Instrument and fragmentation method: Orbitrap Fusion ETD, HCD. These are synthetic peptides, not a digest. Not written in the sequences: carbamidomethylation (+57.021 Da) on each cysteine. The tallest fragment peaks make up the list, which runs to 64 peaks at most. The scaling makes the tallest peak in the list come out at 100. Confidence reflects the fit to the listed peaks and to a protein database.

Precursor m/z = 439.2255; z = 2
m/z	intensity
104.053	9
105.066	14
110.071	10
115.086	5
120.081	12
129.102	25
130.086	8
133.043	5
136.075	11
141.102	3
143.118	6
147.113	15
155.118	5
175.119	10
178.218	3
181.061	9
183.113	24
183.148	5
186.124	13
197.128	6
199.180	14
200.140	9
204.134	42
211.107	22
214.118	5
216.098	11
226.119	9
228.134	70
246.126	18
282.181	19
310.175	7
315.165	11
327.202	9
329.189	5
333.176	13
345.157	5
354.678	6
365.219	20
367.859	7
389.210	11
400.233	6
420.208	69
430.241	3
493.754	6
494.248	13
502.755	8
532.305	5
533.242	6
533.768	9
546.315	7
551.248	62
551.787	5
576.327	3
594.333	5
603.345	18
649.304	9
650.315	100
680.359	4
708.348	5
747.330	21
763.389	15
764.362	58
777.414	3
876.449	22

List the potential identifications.
LNVMSEGK
P(correct): 0.99

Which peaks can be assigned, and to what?
104.053	immonium M
129.102	y1-H2O
130.086	y1-NH3
147.113	y1
186.124	y2-H2O
200.140	a2
204.134	y2
211.107	b2-NH3
214.118	int(NV)
228.134	b2
310.175	b3-NH3
315.165	y3-H2O
327.202	b3
333.176	y3
345.157	int(NVM)
420.208	y4
533.242	y5-H2O
551.248	y5
650.315	y6
747.330	y7-NH3
764.362	y7